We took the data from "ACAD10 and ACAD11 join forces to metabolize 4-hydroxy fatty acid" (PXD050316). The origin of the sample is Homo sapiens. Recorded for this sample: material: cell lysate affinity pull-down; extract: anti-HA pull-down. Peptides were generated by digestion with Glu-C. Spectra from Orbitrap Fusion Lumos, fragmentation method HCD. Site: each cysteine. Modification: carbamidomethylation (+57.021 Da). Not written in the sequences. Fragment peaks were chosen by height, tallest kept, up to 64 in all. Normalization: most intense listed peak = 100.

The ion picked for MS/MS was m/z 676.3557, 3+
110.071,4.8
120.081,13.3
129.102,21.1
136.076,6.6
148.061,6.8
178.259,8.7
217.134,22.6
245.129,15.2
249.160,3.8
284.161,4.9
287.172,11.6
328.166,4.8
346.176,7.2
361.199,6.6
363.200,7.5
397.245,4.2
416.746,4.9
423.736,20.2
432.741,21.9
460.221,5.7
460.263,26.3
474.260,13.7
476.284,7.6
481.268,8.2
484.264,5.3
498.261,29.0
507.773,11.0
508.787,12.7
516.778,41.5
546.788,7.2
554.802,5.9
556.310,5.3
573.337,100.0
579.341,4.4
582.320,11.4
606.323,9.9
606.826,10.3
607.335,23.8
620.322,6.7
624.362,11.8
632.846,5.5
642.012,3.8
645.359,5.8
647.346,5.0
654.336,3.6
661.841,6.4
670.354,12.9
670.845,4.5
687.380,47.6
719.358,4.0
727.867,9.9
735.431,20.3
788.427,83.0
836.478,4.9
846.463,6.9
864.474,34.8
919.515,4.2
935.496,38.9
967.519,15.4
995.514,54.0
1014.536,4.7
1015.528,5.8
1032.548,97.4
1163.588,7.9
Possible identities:
1. GFRVFKEMPFTNPLTRS (prob. 0.90)
Modified residues: none
Formula: C93H143N25O24S
Calculated monoisotopic mass: 2026.0459 Da
Error: -0.3 ppm
Cleavages seen: 12 of 16
Identified fragments:
  573.337 y5
  1032.548 y9
  788.427 y7
  995.514 b8
  687.380 y6
  516.778 y9^2
  935.496 y8
  864.474 b7
  498.261 b8^2
  460.263 b4
  607.335 b5
  217.134 int. PF-CO
  432.741 b7^2
  735.431 b6
  423.736 b7-H2O^2
  967.519 a8
  245.129 int. PF
  120.081 F immonium
  670.354 precursor-H2O^3
  287.172 y5^2
  507.773 y9-H2O^2
  727.867 b12^2
  1163.588 y10
  476.284 y4
  363.200 y3
  346.176 y3-NH3
  546.788 b9^2
  846.463 b7-H2O
  620.322 b10^2
  361.199 b3
  661.841 b11-H2O^2
  1015.528 y9-NH3
  460.221 int. PFTN
  556.310 y5-NH3
  836.478 a7
  1014.536 y9-H2O
  670.845 b11^2
  579.341 a5
  719.358 b12-NH3^2